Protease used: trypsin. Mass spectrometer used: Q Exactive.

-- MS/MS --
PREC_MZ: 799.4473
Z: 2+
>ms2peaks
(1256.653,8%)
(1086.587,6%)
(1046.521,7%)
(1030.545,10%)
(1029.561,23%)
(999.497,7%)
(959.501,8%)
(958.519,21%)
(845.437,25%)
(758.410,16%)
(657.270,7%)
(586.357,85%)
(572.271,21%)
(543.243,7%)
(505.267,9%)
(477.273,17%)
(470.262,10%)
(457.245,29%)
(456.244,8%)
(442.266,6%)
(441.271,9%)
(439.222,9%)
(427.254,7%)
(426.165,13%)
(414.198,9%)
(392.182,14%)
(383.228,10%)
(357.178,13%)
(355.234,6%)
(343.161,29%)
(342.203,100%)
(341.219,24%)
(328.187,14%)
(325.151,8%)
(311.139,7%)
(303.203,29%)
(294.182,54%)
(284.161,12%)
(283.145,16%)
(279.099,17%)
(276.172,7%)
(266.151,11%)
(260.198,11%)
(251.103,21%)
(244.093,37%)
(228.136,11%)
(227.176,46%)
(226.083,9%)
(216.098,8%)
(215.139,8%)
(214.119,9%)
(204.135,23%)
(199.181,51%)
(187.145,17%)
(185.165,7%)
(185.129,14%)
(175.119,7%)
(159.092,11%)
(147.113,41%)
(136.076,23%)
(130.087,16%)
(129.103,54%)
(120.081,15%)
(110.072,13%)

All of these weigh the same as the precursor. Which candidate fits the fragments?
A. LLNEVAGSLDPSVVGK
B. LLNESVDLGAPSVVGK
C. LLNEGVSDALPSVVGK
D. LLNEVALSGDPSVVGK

D

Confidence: 99%
Peak identities:
147.113: y1
204.135: y2
303.203: y3
586.357: y6
758.410: y8
845.437: y9
958.519: y10
1029.561: y11
227.176: b2
341.219: b3
470.262: b4
129.103: y1-H2O
130.087: y1-NH3
199.181: a2
442.266: a4
266.151: PSV-H2O internal
284.161: PSV internal
325.151: NEV-H2O internal
343.161: NEV internal
357.178: LNE internal
383.228: PSVV internal
414.198: NEVA internal
456.244: LNEV internal